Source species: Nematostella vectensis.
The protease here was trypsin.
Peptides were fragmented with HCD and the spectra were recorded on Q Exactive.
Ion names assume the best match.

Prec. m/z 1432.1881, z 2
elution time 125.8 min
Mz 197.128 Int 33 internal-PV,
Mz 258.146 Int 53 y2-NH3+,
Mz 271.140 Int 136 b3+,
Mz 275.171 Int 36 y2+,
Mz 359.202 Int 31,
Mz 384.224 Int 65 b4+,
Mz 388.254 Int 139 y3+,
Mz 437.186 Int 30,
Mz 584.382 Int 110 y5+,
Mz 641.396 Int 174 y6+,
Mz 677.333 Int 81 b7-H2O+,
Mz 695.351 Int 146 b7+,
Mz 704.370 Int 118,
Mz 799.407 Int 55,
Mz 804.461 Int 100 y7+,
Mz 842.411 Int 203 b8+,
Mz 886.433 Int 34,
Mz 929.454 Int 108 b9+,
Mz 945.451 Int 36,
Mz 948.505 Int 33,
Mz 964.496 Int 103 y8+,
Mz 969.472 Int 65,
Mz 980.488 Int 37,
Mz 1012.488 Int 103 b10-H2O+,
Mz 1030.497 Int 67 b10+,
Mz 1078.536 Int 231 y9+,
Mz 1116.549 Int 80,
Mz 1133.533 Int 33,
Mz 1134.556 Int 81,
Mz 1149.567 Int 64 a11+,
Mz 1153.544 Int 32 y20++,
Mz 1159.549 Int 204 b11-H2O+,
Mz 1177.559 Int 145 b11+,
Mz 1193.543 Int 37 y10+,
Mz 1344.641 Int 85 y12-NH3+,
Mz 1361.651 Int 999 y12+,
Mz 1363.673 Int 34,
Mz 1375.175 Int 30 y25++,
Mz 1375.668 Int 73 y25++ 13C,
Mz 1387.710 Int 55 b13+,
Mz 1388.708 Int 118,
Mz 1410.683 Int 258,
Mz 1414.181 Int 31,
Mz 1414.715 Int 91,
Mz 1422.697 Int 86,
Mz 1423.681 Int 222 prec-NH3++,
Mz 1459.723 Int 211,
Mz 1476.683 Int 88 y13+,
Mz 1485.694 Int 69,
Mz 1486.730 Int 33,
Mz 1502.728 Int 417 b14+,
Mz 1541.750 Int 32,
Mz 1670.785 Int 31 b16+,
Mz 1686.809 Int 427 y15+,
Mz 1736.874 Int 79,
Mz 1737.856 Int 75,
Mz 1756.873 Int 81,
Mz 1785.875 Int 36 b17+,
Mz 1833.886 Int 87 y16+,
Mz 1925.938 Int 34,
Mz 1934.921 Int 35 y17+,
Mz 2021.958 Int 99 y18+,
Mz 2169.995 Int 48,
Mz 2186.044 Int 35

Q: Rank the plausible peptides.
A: (+43.01)-AGVISSHFSTFPLDPADNC(+57.02)YGPVLQK
P(correct): 0.90

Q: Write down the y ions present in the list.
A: y2, y3, y5, y6, y7, y8, y9, y10, y12, y13, y15, y16, y17, y18, y20 and y25.